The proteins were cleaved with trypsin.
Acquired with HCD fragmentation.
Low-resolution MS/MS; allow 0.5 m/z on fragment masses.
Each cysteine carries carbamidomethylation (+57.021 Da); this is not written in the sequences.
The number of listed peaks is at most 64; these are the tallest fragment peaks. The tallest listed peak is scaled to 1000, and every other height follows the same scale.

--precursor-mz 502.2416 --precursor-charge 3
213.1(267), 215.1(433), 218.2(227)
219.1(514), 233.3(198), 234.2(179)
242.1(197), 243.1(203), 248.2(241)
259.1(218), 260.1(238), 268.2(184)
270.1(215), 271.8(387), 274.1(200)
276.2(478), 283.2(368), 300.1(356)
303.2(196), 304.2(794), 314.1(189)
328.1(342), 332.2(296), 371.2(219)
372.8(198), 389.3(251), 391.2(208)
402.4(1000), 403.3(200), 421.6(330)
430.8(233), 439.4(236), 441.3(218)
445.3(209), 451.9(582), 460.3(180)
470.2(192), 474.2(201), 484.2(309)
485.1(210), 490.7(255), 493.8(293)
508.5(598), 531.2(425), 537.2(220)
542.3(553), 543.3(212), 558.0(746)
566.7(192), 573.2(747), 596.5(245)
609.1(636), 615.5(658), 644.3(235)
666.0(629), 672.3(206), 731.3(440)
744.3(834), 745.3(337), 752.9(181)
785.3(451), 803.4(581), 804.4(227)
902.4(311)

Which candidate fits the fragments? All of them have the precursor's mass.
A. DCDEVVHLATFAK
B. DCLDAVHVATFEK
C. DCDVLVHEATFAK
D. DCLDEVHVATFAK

Answer: C
Series b and y, matched ions: 10 for A, 4 for B, 15 for C and 8 for D.

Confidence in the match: 99%
Fragment assignments: 218.2 -> y2+; 276.2 -> b2+; 391.2 -> b3+; 402.4 -> y7++; 451.9 -> y8++; 508.5 -> y9++; 537.2 -> y5+; 558.0 -> y10++; 615.5 -> y11++; 644.3 -> b11++; 803.4 -> y7+; 804.4 -> y7+ M+1; 902.4 -> y8+